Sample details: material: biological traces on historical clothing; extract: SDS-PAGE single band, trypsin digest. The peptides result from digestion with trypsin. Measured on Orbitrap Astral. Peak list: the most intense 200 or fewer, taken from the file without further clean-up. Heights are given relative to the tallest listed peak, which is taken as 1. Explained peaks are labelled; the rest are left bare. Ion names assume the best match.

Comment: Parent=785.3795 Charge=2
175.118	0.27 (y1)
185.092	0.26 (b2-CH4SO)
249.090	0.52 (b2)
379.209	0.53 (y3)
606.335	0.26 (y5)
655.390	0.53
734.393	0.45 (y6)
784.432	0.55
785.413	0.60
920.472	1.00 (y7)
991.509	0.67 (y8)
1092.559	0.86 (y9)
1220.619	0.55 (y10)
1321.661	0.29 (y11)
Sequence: M(+15.99)TTQTAWQNLFGR (very strong, 99%)
Monoisotopic mass: 1568.7406 Da
Bond coverage: 9 of 12
Observed mass: 1568.744 Da
Order not shown by the fragments: M1-T2, N9-L10, F11-G12